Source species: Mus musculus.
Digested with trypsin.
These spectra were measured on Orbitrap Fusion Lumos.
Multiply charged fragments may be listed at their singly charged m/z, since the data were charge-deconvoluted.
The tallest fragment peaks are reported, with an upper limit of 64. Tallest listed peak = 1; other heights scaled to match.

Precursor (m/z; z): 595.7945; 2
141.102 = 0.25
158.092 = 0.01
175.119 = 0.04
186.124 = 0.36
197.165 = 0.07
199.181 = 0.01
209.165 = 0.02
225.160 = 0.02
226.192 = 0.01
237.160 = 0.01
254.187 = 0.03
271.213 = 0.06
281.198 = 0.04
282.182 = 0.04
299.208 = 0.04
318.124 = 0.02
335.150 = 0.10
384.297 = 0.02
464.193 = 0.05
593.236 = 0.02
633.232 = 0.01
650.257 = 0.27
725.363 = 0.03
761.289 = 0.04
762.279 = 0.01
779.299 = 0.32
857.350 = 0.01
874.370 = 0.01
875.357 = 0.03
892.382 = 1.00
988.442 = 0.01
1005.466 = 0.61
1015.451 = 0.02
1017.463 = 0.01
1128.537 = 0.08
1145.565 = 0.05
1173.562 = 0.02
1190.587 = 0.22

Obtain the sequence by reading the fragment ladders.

The precursor ion (m/z 595.7945, charge 2+) has a neutral mass of 1189.574 Da.

The y ladder begins at 19.018 (water plus a proton) and is read from the C-terminus:
y1 175.119: +156.101 = R
y2 335.150: +160.031 = C(+57.02)
y3 464.193: +129.043 = E
y4 593.236: +129.043 = E
y5 650.257: +57.021 = G
y6 779.299: +129.042 = E
y7 892.382: +113.083 = L/I
y8 1005.466: +113.084 = L/I
MH+ - last y ion: 185.12 = K with the terminal +57.02

Start at 1.007 (a proton) and follow the b series from the N-terminus:
b1 186.124: +185.117 = K with the terminal +57.02
b2 299.208: +113.084 = L/I

The assignment is (+57.02)-KLLEGEEC(+57.02)R, and calculation gives its mass as 1189.576 Da. Caveat: nothing in these steps tells L from I.

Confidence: 0.90
Ion assignments: 158.092: y1-NH3; 175.119: y1; 186.124: b1; 271.213: a2; 281.198: b2-H2O; 282.182: b2-NH3; 299.208: b2; 318.124: y2-NH3; 335.150: y2; 384.297: a3; 464.193: y3; 593.236: y4; 633.232: y5-NH3; 650.257: y5; 761.289: y6-H2O; 762.279: y6-NH3; 779.299: y6; 874.370: y7-H2O; 875.357: y7-NH3; 892.382: y7; 988.442: y8-NH3; 1005.466: y8; 1190.587: parent